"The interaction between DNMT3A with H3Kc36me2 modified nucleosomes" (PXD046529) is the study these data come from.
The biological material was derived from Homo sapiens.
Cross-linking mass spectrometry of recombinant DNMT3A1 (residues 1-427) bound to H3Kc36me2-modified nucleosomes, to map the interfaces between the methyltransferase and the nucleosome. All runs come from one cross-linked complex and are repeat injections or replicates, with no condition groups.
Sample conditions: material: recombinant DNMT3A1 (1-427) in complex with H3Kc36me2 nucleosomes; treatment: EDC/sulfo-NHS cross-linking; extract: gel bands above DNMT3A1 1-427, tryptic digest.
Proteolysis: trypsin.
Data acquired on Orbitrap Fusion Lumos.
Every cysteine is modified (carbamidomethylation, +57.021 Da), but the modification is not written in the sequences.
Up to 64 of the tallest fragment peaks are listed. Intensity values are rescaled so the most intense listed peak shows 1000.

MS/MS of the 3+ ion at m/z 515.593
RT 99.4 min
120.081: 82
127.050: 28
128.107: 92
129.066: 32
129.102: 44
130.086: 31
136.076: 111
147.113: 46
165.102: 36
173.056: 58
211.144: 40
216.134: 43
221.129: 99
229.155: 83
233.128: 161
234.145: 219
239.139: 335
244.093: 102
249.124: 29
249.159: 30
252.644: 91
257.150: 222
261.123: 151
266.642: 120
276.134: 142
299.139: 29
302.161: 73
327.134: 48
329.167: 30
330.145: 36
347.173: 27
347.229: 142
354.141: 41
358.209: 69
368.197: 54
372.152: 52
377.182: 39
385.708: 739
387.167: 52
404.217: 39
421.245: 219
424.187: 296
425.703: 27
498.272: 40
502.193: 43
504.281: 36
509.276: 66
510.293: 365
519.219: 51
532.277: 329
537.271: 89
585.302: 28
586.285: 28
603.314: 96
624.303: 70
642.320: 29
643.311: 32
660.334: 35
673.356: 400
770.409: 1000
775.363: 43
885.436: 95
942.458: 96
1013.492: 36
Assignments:
ion	m/z
y1 +K	147.113
y2 +S	234.145
y3 +I	347.229
y4 +Y	510.293
y5 +Y	673.356
y6 +P	770.409
y6++	385.708
y7 +D	885.436
y8 +G	942.458
y9 +A	1013.492
b2 +[Acetyl]-LT	257.150
b3 +F	404.217
b4 +Q	532.277
b5 +A	603.314
b6 +G	660.334
b7 +D	775.363
y1-H2O	129.102
y1-NH3	130.086
y2-H2O	216.134
b2-H2O	239.139
b5-H2O	585.302
b5-NH3	586.285
b6-H2O	642.320
b6-NH3	643.311
a1	128.107
a2	229.155
a4	504.281
AG internal	129.066
GD internal	173.056
TF-CO internal	221.129
PY-CO internal	233.128
AGD internal	244.093
TF internal	249.124
PY internal	261.123
FQ internal	276.134
YY-CO internal	299.139
YY internal	327.134
FQA internal	347.173
QAGD internal	372.152
TFQ internal	377.182
PYY internal	424.187
PYYI internal	537.271
PYYIS internal	624.303
imm. F	120.081
imm. Y	136.076
ID: [Acetyl]-LTFQAGDPYYISK (fairly high)
Modifications: acetylation on the N-terminus
Formula: C73H105N15O22
Backbone bonds with an ion: 11 of 12
From protein: DNA (cytosine-5)-methyltransferase 3A (DNMT3A, Q9Y6K1)
Species: Homo sapiens
Precursor neutral mass: 1543.757 Da
Order taken from the database: L1-T2